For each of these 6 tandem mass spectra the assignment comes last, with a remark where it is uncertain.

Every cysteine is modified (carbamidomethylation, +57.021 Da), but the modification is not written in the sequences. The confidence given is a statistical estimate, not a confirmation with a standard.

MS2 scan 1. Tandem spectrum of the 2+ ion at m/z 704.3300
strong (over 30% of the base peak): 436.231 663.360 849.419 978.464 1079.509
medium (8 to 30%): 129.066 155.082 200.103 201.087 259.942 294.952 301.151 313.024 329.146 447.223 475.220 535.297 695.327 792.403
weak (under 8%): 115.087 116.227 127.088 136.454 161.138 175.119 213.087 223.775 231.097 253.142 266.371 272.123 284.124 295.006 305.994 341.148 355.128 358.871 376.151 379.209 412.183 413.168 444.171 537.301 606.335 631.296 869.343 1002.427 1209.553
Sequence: GAAETQ(+0.98)GEGAVGGFR
Estimated probability: 99%
Peak assignments: 129.066 [b2+]; 175.119 [y1+]; 200.103 [b3+]; 201.087 [int AE]; 213.087 [int ET-H2O]; 231.097 [int ET]; 272.123 [int AAE]; 301.151 [a4+]; 329.146 [b4+]; 379.209 [y3+]; 412.183 [b5-H2O+]; 436.231 [y4+]; 535.297 [y5+]; 606.335 [y6+]; 631.296 [y13-H2O++]; 663.360 [y7+]; 695.327 [p-H2O++]; 792.403 [y8+]; 849.419 [y9+]; 978.464 [y10+]; 1079.509 [y11+]

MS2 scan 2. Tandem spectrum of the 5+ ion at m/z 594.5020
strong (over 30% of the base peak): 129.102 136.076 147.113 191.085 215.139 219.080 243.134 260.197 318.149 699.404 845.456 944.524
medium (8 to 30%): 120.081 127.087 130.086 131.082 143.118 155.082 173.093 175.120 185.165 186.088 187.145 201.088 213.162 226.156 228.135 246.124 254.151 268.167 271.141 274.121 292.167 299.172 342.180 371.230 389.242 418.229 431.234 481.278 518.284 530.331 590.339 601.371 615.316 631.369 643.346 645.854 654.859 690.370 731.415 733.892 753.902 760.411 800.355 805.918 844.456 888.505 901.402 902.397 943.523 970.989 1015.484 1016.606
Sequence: M(+15.99)AVLNEQVKEAEGSSAEYKKEIEELK
Estimated probability: 99%
Peak assignments: 129.102 [y1-H2O+]; 130.086 [y1-NH3+]; 136.076 [imm. Y]; 147.113 [y1+]; 155.082 [b2-CH4SO+]; 191.085 [a2+]; 219.080 [b2+]; 254.151 [b3-CH4SO+]; 260.197 [y2+]; 318.149 [b3+]; 371.230 [y3-H2O+]; 389.242 [y3+]; 431.234 [b4+]; 481.278 [b5-CH4SO+]; 518.284 [y4+]; 590.339 [y9++]; 615.316 [b11++]; 631.369 [y5+]; 645.854 [y10-H2O++]; 654.859 [y10++]; 690.370 [y11++]; 733.892 [y12++]; 760.411 [y6+]; 805.918 [y14++]; 888.505 [y7+]; 1016.606 [y8+]

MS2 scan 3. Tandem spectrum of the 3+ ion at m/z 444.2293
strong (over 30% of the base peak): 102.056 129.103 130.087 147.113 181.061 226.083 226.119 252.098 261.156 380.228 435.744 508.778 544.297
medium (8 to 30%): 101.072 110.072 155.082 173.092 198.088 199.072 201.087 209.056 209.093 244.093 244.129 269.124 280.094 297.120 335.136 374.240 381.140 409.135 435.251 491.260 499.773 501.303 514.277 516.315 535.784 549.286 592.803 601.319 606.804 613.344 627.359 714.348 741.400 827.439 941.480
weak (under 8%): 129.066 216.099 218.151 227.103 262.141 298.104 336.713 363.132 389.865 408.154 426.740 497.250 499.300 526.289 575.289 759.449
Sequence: ENAEQSRAAINK
Estimated probability: 99%
Peak assignments: 101.072 [imm. Q]; 102.056 [a1+]; 129.103 [y1-H2O+]; 130.087 [y1-NH3+]; 147.113 [y1+]; 173.092 [int AE-CO]; 201.087 [int AE]; 216.099 [a2+]; 226.083 [b2-H2O+]; 244.093 [b2+]; 244.129 [y2-NH3+]; 261.156 [y2+]; 297.120 [b3-H2O+]; 298.104 [b3-NH3+]; 336.713 [y6++]; 374.240 [y3+]; 380.228 [y7++]; 435.251 [y8-H2O++]; 435.744 [y8-NH3++]; 499.773 [y9-H2O++]; 508.778 [y9++]; 516.315 [y5+]; 535.784 [y10-NH3++]; 544.297 [y10++]; 592.803 [y11-NH3++]; 601.319 [y11++]; 759.449 [y7+]

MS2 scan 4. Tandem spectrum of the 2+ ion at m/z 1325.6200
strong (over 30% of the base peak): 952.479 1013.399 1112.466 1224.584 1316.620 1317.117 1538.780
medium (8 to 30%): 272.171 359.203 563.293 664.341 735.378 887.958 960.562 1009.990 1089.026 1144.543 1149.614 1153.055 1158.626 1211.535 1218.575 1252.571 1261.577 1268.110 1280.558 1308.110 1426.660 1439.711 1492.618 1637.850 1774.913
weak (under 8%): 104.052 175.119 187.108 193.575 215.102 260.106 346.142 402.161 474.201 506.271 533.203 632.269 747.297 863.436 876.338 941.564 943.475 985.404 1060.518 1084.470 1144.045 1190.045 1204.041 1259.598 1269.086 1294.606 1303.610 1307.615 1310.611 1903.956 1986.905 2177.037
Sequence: DVMQGTDEHVVCKVQHPN(+0.98)GNKEK
Estimated probability: 60%
Close rivals: DVMQGTDEHVVCKVQ(+0.98)HPNGNKEK (confidence 20%); DVMQGTDEHVVCKVQHPNGN(+0.98)KEK (confidence 15%)
Peak assignments, taking the likeliest candidate: 104.052 [imm. M]; 187.108 [a2+]; 215.102 [b2+]; 260.106 [int MQ]; 346.142 [b3+]; 402.161 [int QGTD]; 474.201 [b4+]; 632.269 [b6+]; 747.297 [b7+]; 876.338 [b8+]; 887.958 [y15++]; 943.475 [y16-H2O++]; 952.479 [y16++]; 985.404 [a9+]; 1009.990 [y17++]; 1013.399 [b9+]; 1060.518 [y18++]; 1084.470 [a10+]; 1089.026 [y19++]; 1112.466 [b10+]; 1144.045 [y20-H2O++]; 1144.543 [y20-NH3++]; 1153.055 [y20++]; 1211.535 [b11+]; 1218.575 [y21++]; 1252.571 [b22++]; 1259.598 [y22-NH3++]; 1268.110 [y22++]; 1316.620 [p-H2O++]; 1317.117 [p-NH3++]; 1439.711 [y12+]; 1538.780 [y13+]; 1637.850 [y14+]; 1774.913 [y15+]; 1903.956 [y16+]; 2177.037 [y19+]

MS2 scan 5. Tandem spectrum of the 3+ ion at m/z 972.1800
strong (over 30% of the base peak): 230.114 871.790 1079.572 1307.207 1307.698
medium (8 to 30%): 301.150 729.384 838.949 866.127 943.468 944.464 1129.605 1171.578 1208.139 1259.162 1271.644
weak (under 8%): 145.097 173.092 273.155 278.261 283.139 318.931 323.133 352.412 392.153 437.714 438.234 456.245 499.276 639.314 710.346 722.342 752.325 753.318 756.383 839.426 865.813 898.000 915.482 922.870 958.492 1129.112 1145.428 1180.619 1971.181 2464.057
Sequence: TAGAPTGTVPQQLQVHGVQQSVPVTQER at M+1
Estimated probability: 90%
Peak assignments: 145.097 [a2+]; 173.092 [b2+]; 230.114 [b3+]; 273.155 [a4+]; 283.139 [b4-H2O+]; 301.150 [b4+]; 456.245 [int PTGTV]; 639.314 [b8-H2O+]; 729.384 [y6+]; 756.383 [b9+]; 915.482 [y8+]; 958.492 [y17-NH3++]; 1079.572 [y19++]; 1129.112 [y20++]; 1129.605 [y20++ iso1]; 1208.139 [y22++]; 1307.207 [y24++]; 1307.698 [y24++ iso1]

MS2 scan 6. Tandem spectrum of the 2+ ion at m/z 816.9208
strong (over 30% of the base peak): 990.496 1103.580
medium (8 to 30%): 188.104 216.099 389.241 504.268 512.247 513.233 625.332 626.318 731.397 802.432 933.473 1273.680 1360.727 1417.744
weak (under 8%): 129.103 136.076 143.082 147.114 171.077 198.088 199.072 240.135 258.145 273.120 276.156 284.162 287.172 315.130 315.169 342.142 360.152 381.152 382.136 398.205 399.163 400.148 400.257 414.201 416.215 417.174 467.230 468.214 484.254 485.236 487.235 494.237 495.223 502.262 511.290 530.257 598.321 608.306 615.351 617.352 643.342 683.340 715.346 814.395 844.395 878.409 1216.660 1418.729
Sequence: NTGSGLLGMANIDLEK
Estimated probability: 99%
Peak assignments: 129.103 [y1-H2O+]; 147.114 [y1+]; 188.104 [a2+]; 198.088 [b2-H2O+]; 199.072 [b2-NH3+]; 216.099 [b2+]; 258.145 [y2-H2O+]; 273.120 [b3+]; 276.156 [y2+]; 315.169 [int GSGL]; 342.142 [b4-H2O+]; 360.152 [b4+]; 389.241 [y3+]; 399.163 [b5-H2O+]; 400.148 [b5-NH3+]; 414.201 [int ANID]; 417.174 [b5+]; 502.262 [a6+]; 504.268 [y4+]; 512.247 [b6-H2O+]; 513.233 [b6-NH3+]; 530.257 [b6+]; 615.351 [a7+]; 617.352 [y5+]; 625.332 [b7-H2O+]; 626.318 [b7-NH3+]; 643.342 [b7+]; 683.340 [b8-NH3+]; 731.397 [y6+]; 802.432 [y7+]; 933.473 [y8+]; 990.496 [y9+]; 1103.580 [y10+]; 1216.660 [y11+]; 1273.680 [y12+]; 1360.727 [y13+]; 1417.744 [y14+]

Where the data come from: The sample was prepared from Homo sapiens. The proteins had been digested by trypsin. Note that fragmentation was by HCD.